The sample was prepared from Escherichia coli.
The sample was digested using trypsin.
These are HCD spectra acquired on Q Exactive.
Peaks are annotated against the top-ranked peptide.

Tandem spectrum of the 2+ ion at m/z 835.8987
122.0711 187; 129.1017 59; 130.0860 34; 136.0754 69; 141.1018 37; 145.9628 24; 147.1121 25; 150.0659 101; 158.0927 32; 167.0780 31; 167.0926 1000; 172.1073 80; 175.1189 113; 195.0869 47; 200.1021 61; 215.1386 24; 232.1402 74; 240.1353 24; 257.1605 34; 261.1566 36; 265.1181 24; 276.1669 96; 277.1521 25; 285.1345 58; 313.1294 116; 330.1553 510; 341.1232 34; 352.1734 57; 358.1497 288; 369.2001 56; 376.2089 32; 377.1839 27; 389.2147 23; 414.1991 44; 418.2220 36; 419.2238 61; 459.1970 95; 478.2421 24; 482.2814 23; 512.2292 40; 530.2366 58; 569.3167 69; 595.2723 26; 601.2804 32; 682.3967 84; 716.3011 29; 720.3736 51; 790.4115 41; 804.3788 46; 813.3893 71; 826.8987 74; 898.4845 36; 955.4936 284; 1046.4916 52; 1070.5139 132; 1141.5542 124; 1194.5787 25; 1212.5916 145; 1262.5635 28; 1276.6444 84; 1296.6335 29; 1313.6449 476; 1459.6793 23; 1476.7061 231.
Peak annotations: y1 at 175.1189 | y2 at 232.1402 | y3 at 369.2001 | y4 at 482.2814 | y5 at 569.3167 | y6 at 682.3967 | y8 at 898.4845 | y9 at 955.4936 | y9++ at 478.2421 | y10 at 1070.5139 | y11 at 1141.5542 | y12 at 1212.5916 | y13 at 1313.6449 | y14 at 1476.7061 | b1 at 195.0869 | b2 at 358.1497 | b3 at 459.1970 | b4 at 530.2366 | b5 at 601.2804 | b6 at 716.3011 | y1-NH3 at 158.0927 | y3-NH3 at 352.1734 | y12-H2O at 1194.5787 | y13-NH3 at 1296.6335 | y14-NH3 at 1459.6793 | b4-H2O at 512.2292 | a1 at 167.0926 | a2 at 330.1553 | precursor-H2O++ at 826.8987 | int. YT at 265.1181 | imm(Y) at 136.0754
Proposed sequence: (+57.02)-HYTAADGSEISLHGR [tentative] / H(+57.02)YTAADGSEISLHGR [speculative]
Species: Escherichia coli; Neutral mass: 1669.783 Da